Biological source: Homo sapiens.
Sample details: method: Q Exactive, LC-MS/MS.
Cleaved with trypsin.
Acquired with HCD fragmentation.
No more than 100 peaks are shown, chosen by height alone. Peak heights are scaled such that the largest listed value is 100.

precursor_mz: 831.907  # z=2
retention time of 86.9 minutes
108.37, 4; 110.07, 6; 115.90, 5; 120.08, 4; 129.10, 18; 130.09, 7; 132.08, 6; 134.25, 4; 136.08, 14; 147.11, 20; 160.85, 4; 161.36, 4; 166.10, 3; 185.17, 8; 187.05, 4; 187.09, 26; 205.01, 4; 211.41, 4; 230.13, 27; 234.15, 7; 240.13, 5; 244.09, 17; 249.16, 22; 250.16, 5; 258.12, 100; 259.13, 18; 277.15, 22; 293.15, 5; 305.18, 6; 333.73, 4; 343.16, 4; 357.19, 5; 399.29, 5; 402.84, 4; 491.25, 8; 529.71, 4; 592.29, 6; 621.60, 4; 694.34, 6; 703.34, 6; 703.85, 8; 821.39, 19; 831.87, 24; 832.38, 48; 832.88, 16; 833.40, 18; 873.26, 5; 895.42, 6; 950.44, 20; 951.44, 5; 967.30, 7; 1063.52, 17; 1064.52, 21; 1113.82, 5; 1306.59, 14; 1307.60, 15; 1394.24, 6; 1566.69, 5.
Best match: AWVN(deam)QLETQTGEASK
How sure: more likely than not
Alternatives: AWVNQ(deam)LETQTGEASK, less likely
Protein match: Ras GTPase-activating-like protein IQGAP2 (IQGAP2, Q13576)
Protein positions: 1010-1024
Observed mass: 1661.799 Da
Peaks accounted for for the leading candidate: y1 at 147.11, y2 at 234.15, y3 at 305.18, y5 at 491.25, y6 at 592.29, y8 at 821.39, y9 at 950.44, y10 at 1063.52, y12 at 1306.59, y13++ at 703.34, b2 at 258.12, b3 at 357.19, y1-H2O at 129.10, y1-NH3 at 130.09, y13-H2O++ at 694.34, a2 at 230.13, N(deam)Q internal at 244.09, VN(deam)Q internal at 343.16, b2 isotope at 259.13, y13++ isotope at 703.85, y9 isotope at 951.44, y10 isotope at 1064.52